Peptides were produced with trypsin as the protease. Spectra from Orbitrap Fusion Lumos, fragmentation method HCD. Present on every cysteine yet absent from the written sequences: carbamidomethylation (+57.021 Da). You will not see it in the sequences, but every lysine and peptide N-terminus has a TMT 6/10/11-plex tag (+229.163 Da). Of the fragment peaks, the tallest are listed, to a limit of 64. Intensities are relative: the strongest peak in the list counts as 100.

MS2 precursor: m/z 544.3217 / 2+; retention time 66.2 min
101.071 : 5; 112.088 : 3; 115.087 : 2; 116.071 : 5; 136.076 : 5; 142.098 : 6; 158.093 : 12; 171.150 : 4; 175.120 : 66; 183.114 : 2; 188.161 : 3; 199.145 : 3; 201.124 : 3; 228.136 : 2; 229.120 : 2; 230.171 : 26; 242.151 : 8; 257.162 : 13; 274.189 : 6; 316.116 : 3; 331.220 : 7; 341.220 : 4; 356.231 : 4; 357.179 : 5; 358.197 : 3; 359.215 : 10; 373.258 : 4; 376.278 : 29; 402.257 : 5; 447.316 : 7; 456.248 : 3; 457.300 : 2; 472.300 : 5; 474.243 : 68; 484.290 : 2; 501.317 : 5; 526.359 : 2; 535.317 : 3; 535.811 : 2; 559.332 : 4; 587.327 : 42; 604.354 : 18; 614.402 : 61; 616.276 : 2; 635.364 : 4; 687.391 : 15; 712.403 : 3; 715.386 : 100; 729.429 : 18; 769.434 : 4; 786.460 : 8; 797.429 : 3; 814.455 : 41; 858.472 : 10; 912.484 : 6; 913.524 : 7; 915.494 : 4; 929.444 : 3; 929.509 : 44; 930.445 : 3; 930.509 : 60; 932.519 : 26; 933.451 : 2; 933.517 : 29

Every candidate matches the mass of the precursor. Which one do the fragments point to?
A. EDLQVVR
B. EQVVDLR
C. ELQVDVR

Selected: A, EDLQVVR. Matched b and y ions by option: 12 for A, 4 for B and 7 for C.

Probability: 99%
Fragment ions:
101.071  immonium Q
112.088  immonium R-NH3
158.093  y1-NH3
171.150  internal VV-CO
175.120  y1
199.145  internal VV
201.124  internal DL-CO
228.136  internal QV
229.120  internal DL
230.171  intact tag
242.151  internal LQ
257.162  y2-NH3
274.189  y2
331.220  a1
341.220  internal LQV
356.231  y3-NH3
357.179  internal DLQ
359.215  b1
373.258  y3
456.248  internal DLQV
474.243  b2
484.290  y4-NH3
501.317  y4
535.317  parent-H2O^2
535.811  parent-NH3^2
559.332  a3
587.327  b3
614.402  y5
687.391  a4
712.403  y6-NH3
715.386  b4
729.429  y6
786.460  a5
797.429  b5-NH3
814.455  b5
913.524  b6